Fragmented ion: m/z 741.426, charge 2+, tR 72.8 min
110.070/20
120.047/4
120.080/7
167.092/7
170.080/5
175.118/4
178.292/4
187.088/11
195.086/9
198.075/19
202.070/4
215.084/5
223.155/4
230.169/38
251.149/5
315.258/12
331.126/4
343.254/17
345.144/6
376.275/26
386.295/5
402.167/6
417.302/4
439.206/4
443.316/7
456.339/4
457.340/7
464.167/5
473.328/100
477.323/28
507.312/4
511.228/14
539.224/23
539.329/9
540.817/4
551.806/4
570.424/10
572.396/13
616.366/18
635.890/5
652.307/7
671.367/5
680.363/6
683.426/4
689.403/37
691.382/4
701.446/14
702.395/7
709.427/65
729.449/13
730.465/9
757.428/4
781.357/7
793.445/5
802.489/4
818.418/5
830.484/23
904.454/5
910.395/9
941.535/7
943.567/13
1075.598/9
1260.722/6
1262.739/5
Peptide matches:
1) (tmt)-LM(ox)W(kyn)IPDTK(tmt) | 90%
Calculated mass: 1480.8365 Da
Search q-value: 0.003
Neutral mass: 1480.837 Da
Matched peaks:
110.070/20 [unknown]
120.047/4 [unknown]
120.080/7 [unknown]
167.092/7 [unknown]
170.080/5 [unknown]
175.118/4 [unknown]
178.292/4 [unknown]
187.088/11 [unknown]
195.086/9 [unknown]
198.075/19 [unknown]
202.070/4 [unknown]
215.084/5 [unknown]
223.155/4 [unknown]
230.169/38 [cleaved tag]
251.149/5 [unknown]
315.258/12 [a(1)]
331.126/4 [unknown]
343.254/17 [b(1)]
345.144/6 [unknown]
376.275/26 [y(1)]
386.295/5 [unknown]
402.167/6 [unknown]
417.302/4 [unknown]
439.206/4 [unknown]
443.316/7 [unknown]
456.339/4 [unknown]
457.340/7 [unknown]
464.167/5 [unknown]
473.328/100 [unknown]
477.323/28 [y(2)]
507.312/4 [unknown]
511.228/14 [unknown]
539.224/23 [unknown]
539.329/9 [unknown]
540.817/4 [unknown]
551.806/4 [unknown]
570.424/10 [unknown]
572.396/13 [unknown]
616.366/18 [b(3)-CH4SO]
635.890/5 [unknown]
652.307/7 [unknown]
671.367/5 [unknown]
680.363/6 [b(3)]
683.426/4 [unknown]
689.403/37 [y(4)]
691.382/4 [unknown]
701.446/14 [unknown]
702.395/7 [unknown]
709.427/65 [prec-CH4SO++]
729.449/13 [b(4)-CH4SO]
730.465/9 [unknown]
757.428/4 [unknown]
781.357/7 [unknown]
793.445/5 [b(4)]
802.489/4 [y(5)]
818.418/5 [unknown]
830.484/23 [unknown]
904.454/5 [unknown]
910.395/9 [unknown]
941.535/7 [unknown]
943.567/13 [unknown]
1075.598/9 [y(7)-CH4SO]
1260.722/6 [unknown]
1262.739/5 [unknown]

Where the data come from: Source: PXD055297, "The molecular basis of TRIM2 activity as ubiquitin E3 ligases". Species listed for the study: Homo sapiens and Mus musculus. Sample conditions: method: TMT isobaric labelling, high pH reversed-phase fractionation, nanoLC-MS/MS DDA; fraction: fraction 7. Digestion of the proteins employed trypsin. The fragmentation method was HCD.